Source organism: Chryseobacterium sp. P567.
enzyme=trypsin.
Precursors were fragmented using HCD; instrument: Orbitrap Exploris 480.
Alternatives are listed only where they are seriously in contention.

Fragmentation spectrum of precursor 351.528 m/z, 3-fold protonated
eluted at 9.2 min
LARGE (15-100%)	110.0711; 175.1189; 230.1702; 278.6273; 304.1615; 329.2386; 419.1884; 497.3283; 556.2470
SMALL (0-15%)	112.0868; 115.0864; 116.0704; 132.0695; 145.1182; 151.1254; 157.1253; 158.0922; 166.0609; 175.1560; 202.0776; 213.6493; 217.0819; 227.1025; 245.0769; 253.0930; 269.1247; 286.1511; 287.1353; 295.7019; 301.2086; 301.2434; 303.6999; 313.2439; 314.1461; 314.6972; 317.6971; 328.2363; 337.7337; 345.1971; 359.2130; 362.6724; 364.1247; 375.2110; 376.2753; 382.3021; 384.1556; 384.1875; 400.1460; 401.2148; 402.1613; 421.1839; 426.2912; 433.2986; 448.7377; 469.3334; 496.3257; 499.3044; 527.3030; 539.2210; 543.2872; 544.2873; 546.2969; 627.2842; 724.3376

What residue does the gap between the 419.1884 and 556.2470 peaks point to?
Measured gap 137.0586 versus residue mass 137.0589: a match to histidine (H).

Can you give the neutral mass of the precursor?
In daltons, 1051.562, from (m/z − 1.00728) × 3.

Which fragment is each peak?
y1+ +R at 175.1189; y2+ +E at 304.1615; y3+ +D at 419.1884; y4+ +H at 556.2470; y4++ at 278.6273; y5+ +A at 627.2842; y5++ at 314.1461; y6+ +P at 724.3376; y6++ at 362.6724; b1+ +(tmt)-V at 329.2386; b2+ +P at 426.2912; b3+ +A at 497.3283; b4++ +H at 317.6971; b5++ +D at 375.2110; y1-NH3+ at 158.0922; y2-H2O+ at 286.1511; y2-NH3+ at 287.1353; y3-NH3+ at 402.1613; y4-NH3+ at 539.2210; a1+ at 301.2434; a3+ at 469.3334; internal DE-CO at 217.0819; internal DE at 245.0769; internal HD at 253.0930; internal PAHD at 421.1839; imm(H) at 110.0711; imm(R-NH3) at 112.0868; whole tag at 230.1702

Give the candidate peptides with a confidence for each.
(tmt)-VPAHDER (near certain)